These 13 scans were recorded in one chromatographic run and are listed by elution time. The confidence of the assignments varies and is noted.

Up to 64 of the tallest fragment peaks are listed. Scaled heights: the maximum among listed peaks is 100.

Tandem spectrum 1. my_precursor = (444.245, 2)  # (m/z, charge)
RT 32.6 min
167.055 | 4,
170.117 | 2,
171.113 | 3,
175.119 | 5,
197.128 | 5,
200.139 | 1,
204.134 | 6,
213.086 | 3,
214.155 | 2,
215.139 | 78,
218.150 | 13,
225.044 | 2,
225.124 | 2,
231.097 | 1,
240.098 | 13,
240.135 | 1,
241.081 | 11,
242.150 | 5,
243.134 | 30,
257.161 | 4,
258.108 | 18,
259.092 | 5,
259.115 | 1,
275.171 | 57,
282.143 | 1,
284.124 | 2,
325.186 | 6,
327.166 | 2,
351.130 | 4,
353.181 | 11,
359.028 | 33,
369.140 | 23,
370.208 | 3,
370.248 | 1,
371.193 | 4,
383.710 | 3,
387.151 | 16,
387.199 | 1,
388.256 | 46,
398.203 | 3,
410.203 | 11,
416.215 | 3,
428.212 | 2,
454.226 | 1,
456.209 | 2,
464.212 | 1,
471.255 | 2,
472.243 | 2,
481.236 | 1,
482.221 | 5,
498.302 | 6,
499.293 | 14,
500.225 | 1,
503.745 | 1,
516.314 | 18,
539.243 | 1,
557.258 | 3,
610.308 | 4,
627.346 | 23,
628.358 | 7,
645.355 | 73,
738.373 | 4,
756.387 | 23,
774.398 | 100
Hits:
1. IEEQLGAK 99%
Mods: none
Peak assignments: y2 = 218.15, y3 = 275.17, y4 = 388.26, y5 = 516.31, y6 = 645.36, y7 = 774.40, b2 = 243.13, y2-H2O = 200.14, y3-H2O = 257.16, y6-H2O = 627.35, y7-H2O = 756.39, b2-H2O = 225.12, b4-H2O = 482.22, a2 = 215.14, int. LG = 171.11, int. QL-CO = 214.16, int. EE-CO = 231.10, int. EQ-H2O = 240.10, int. EE-H2O = 241.08, int. QL = 242.15, int. EQ = 258.11, int. EE = 259.09, int. EQL-H2O = 353.18, int. EEQ-H2O = 369.14, int. QLGA = 370.21, int. EQL = 371.19, int. EEQ = 387.15, int. EQLG = 428.21

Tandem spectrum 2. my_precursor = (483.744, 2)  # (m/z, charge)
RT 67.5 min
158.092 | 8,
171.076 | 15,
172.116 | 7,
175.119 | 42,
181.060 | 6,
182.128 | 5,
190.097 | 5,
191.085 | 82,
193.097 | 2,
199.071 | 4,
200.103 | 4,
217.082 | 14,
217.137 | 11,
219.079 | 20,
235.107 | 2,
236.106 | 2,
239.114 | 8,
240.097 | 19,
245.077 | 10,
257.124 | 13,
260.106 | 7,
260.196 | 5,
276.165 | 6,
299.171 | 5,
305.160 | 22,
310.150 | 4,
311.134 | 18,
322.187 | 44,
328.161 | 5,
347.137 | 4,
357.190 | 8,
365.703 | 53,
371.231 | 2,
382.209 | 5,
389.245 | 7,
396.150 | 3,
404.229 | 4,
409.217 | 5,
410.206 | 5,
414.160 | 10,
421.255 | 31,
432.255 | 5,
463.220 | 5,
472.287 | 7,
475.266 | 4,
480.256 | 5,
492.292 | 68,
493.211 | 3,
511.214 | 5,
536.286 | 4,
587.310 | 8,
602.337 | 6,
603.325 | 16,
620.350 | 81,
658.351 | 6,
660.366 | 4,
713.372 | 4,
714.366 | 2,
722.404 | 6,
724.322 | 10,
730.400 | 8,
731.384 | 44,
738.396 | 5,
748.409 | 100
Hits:
1. SMQQAVFR 80%
2. AM(ox)QQAVFR 15%
More than one peptide fits the precursor and some of the fragments.
Peak assignments, taking the likeliest candidate: y1 = 175.12, y2 = 322.19, y3 = 421.26, y4 = 492.29, y5 = 620.35, y6 = 748.41, b2 = 219.08, b3 = 347.14, y1-NH3 = 158.09, y2-NH3 = 305.16, y3-NH3 = 404.23, y4-NH3 = 475.27, y5-NH3 = 603.33, y6-NH3 = 731.38, a2 = 191.09, int. QA = 200.10, int. QQ = 257.12, int. MQ = 260.11, int. QAV = 299.17, int. QQA = 328.16

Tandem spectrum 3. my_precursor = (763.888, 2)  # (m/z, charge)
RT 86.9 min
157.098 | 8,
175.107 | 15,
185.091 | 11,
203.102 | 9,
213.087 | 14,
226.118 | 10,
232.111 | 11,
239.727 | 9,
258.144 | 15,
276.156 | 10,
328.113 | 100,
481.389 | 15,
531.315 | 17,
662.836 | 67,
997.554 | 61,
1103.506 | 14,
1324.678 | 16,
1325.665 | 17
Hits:
1. TTPDDPQLQAAIEK 90%
Mods: none
Protein's organism: Pseudomonas aeruginosa
Peak assignments: y2 = 276.16, y5 = 531.32, y9 = 997.55, y12 = 1324.68, y12^2 = 662.84, b2 = 203.10, y2-H2O = 258.14, b2-H2O = 185.09, a2 = 175.11, int. PD = 213.09, int. PQ = 226.12, int. PDD = 328.11

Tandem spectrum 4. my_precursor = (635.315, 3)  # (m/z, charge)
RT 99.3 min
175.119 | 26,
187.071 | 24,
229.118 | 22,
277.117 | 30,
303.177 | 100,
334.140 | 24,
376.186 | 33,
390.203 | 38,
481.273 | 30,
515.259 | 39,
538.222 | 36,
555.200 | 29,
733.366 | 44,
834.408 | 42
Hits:
1. VAHTSNPSYLTFAPDQR 90%
Mods: none
Protein's organism: Pseudomonas aeruginosa
Peak assignments: y1 = 175.12, y2 = 303.18, y4 = 515.26, y6 = 733.37, y7 = 834.41

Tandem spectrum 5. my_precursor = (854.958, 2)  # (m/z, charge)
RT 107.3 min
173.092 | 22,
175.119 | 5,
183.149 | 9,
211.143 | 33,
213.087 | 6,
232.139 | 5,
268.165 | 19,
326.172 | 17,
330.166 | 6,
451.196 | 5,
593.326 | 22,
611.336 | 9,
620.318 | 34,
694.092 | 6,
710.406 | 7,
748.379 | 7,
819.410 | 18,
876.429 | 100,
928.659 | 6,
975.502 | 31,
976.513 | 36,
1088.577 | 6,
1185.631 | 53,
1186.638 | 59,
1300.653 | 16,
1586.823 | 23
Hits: none found

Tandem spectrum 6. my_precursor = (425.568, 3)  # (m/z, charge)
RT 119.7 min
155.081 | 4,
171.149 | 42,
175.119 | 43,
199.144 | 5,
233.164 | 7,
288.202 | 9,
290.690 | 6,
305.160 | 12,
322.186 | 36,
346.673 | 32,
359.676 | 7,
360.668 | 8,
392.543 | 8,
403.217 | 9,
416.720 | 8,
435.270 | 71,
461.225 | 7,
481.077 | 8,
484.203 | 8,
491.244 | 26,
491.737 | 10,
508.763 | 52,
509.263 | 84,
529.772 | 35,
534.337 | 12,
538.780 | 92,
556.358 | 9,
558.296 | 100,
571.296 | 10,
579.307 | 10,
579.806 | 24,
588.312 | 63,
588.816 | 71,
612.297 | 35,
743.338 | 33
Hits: none found

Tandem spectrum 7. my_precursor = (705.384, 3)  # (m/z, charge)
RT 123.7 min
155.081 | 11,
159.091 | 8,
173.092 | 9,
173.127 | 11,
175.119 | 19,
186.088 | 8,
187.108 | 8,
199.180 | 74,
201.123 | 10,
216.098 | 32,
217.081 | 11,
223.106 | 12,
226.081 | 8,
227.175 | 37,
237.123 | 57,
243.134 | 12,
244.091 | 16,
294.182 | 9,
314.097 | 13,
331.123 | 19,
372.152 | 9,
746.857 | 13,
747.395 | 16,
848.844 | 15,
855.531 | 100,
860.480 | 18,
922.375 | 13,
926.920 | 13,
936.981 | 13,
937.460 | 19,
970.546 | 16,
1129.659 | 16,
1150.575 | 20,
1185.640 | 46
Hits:
1. LLTEQDGEVGIVLGQHHIR 90%
Mods: none
Protein's organism: Pseudomonas aeruginosa
Peak assignments: y1 = 175.12, y6 = 747.40, y7 = 860.48, y10 = 1129.66, b2 = 227.18, a2 = 199.18

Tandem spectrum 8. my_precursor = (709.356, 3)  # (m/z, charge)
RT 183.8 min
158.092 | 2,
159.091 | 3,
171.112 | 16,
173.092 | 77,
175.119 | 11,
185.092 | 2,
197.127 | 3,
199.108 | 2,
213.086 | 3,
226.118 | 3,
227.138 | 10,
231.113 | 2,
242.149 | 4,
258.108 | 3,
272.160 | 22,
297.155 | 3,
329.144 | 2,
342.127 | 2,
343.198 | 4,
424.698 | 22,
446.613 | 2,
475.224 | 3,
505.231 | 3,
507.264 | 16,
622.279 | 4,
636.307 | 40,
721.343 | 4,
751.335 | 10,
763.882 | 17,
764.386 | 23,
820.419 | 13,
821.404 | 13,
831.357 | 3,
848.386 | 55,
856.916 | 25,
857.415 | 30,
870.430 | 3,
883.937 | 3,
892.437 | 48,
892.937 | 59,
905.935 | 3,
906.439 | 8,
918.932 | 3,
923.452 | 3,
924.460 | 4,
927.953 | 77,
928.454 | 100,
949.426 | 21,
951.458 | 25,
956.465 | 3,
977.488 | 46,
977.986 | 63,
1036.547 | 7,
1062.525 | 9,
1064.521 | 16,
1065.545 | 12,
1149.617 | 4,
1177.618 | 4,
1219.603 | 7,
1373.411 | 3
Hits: no reliable match

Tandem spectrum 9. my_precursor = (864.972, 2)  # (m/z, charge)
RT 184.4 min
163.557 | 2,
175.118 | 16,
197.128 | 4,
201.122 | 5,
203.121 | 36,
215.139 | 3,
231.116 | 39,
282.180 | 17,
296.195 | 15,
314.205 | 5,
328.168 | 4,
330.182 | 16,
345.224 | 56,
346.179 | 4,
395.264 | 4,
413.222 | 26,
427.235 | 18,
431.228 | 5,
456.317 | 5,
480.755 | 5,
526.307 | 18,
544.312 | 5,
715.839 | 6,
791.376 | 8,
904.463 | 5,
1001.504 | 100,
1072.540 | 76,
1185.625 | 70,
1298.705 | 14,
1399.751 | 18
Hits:
1. MVVTLIAPIAMEDGLR 99%
Mods: none
Protein's organism: Pseudomonas aeruginosa
Peak assignments: y1 = 175.12, y3 = 345.22, y7 = 791.38, y8 = 904.46, y9 = 1001.50, y10 = 1072.54, y11 = 1185.63, y12 = 1298.71, y13 = 1399.75, b2 = 231.12, b3 = 330.18, b4 = 431.23, b5 = 544.31, b4-H2O = 413.22, b5-H2O = 526.31, a2 = 203.12, int. TL-H2O = 197.13, int. VT = 201.12, int. TL = 215.14, int. IAP = 282.18, int. VTL-H2O = 296.20, int. VTL = 314.21, int. LIAP = 395.26

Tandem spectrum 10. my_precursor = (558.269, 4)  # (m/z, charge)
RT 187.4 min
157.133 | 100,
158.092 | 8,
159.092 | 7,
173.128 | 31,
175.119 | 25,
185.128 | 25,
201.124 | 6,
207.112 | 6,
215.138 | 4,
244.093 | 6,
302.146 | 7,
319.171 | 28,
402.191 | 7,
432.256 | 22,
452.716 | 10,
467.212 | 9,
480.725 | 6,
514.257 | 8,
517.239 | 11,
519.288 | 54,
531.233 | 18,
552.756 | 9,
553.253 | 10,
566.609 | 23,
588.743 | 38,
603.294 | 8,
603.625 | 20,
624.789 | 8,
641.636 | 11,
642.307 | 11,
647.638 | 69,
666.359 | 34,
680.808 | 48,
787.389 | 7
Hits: not identified

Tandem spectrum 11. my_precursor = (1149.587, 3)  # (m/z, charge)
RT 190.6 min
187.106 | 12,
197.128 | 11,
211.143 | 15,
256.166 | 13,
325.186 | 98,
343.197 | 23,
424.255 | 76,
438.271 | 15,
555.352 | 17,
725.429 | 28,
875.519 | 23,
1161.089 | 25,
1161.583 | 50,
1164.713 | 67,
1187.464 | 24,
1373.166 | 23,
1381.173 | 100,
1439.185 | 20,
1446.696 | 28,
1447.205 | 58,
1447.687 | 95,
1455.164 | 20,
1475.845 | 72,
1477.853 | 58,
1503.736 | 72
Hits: unknown

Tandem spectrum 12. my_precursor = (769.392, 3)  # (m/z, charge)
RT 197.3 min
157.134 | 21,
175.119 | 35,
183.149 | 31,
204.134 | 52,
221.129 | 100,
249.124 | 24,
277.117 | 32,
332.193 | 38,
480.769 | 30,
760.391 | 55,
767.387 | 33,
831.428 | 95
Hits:
1. TFPIVDAEAAFEALASNQVQGK 60%
2. something unlisted 40%
Peak assignments: y2 = 204.13, y3 = 332.19, y7 = 760.39, y8 = 831.43, b2 = 249.12, a2 = 221.13, int. FE = 277.12

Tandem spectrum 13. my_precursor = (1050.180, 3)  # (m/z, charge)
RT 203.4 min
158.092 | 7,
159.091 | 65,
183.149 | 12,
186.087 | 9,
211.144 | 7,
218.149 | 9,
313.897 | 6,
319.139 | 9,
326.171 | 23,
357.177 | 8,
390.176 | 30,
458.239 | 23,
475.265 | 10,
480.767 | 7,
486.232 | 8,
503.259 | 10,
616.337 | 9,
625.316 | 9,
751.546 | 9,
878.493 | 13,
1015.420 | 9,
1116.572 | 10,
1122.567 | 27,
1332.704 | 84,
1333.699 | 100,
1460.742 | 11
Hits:
1. FGNAIIDDWEGQVNAWPLDEGLIDYVAK 90%
Mods: none
Protein's organism: Pseudomonas aeruginosa
Peak assignments: y2 = 218.15, y8 = 878.49, y10 = 1122.57, y12 = 1332.70, b3 = 319.14, b4 = 390.18, b5 = 503.26, b6 = 616.34, b5-NH3 = 486.23, a5 = 475.27, int. NA-CO = 158.09, int. PL-CO = 183.15, int. NA = 186.09, int. PL = 211.14, int. PLD = 326.17, int. PLDEGL = 625.32, imm W = 159.09, y12 M+1 = 1333.70

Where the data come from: Sampled organism(s): Pseudomonas aeruginosa PAO1. Experimental condition: material: cells; medium: M9 minimal medium; time: 16 h (mid-log phase). Cleaved with trypsin. The instrument used was Q Exactive.